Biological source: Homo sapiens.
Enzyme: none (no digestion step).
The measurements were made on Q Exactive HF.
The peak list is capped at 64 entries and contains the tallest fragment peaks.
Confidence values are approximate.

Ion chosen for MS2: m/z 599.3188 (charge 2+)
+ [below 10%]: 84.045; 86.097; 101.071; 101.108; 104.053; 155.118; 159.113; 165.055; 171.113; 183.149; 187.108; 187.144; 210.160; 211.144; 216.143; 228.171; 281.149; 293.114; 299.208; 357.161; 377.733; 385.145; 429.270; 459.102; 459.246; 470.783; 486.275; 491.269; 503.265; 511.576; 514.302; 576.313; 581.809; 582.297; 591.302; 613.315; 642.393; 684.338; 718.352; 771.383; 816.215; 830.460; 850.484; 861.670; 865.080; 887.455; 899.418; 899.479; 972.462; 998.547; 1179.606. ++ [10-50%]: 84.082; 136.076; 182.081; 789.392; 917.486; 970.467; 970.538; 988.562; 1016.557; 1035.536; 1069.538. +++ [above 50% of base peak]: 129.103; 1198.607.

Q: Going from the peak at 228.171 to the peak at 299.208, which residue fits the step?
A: A difference of 71.037 is observed; it matches alanine (A), residue mass 71.037.

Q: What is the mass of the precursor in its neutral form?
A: 1196.623 Da, the result of (m/z minus 1.00728) times 2.

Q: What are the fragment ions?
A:
182.081  y1
281.149  y2
684.338  y6
970.467  y9
1069.538  y10
228.171  b2
299.208  b3
514.302  b5
642.393  b6
830.460  b8
917.486  b9
459.246  b9++
1016.557  b10
210.160  b2-H2O
211.144  b2-NH3
899.479  b9-H2O
998.547  b10-H2O
101.108  a1
988.562  a10
84.045  imm(Q-NH3)
84.082  imm(K-NH3)
101.071  imm(Q)
104.053  imm(M)
136.076  imm(Y)

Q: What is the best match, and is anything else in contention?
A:
#1 KVASQKGMSVY, probability 99%

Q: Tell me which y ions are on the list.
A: y1, y2, y6, y9 and y10.